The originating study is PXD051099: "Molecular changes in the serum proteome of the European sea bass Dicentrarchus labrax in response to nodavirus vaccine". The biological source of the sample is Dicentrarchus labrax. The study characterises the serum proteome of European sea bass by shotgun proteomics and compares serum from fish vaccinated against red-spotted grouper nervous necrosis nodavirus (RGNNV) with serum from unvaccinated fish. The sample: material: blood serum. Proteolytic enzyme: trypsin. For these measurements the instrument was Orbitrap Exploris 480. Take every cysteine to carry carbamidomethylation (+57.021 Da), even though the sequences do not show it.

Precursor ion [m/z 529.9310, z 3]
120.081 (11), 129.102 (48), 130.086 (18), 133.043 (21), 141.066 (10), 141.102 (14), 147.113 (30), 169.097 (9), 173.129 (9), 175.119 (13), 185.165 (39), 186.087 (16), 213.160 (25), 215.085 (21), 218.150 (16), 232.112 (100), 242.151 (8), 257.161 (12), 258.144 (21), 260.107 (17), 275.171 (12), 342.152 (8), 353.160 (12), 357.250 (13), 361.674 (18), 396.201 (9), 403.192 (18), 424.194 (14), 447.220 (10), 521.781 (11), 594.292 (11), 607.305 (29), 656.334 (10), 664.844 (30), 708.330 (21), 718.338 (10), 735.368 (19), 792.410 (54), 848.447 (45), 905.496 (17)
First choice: CVATNHIGSSETLAK
Est. probability: 0.90
Modifications: only the fixed ones
Chemical formula: C65H110N20O24S
Error: -0.7 ppm
Matched intensity: 52%
Backbone bonds with an ion: 6 of 14
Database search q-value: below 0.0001
Organism: Dicentrarchus labrax
Fragment assignments: {"129.102": "y1-H2O", "130.086": "y1-NH3", "133.043": "a1", "147.113": "y1", "218.150": "y2", "232.112": "a2", "258.144": "internal IGS", "260.107": "b2", "342.152": "b6++", "353.160": "internal TNH", "424.194": "internal ATNH", "521.781": "y10++", "656.334": "y13-NH3++", "664.844": "y13++", "792.410": "y8", "905.496": "y9"}